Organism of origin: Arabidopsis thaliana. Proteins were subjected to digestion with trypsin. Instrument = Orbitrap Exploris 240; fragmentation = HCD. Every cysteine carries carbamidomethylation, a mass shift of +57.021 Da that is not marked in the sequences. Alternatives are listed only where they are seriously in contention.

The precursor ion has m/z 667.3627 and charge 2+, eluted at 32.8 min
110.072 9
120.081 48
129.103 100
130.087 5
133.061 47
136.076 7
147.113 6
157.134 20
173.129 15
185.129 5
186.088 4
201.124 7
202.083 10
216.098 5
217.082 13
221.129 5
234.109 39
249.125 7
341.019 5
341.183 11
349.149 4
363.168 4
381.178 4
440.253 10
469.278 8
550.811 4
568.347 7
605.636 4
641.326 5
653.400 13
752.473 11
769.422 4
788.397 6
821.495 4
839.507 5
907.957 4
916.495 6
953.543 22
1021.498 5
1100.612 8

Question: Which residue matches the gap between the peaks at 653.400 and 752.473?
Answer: The gap comes to 99.073. The residue that fits is valine (V), residue mass 99.068.

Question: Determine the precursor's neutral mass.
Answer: It comes to 1332.711 Da, via (m/z − 1.00728) × 2.

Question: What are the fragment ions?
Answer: 120.08 -> imm. F | 133.06 -> y1 | 157.13 -> a2 | 185.13 -> b2 | 202.08 -> internal SN | 216.10 -> y2-H2O | 217.08 -> y2-NH3 | 221.13 -> internal FT-CO | 234.11 -> y2 | 249.13 -> internal FT | 341.18 -> internal PSGV | 363.17 -> y3-H2O | 381.18 -> y3 | 440.25 -> internal PSGVV | 550.81 -> b11++ | 653.40 -> b7 | 752.47 -> b8 | 821.50 -> b9-H2O | 839.51 -> b9 | 953.54 -> b10 | 1021.50 -> y10 | 1100.61 -> b11

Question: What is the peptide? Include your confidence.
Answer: ALKPSGVVSNFTN
Probability: 99%
Other candidates: nothing close

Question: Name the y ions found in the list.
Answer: y1, y2, y3 and y10.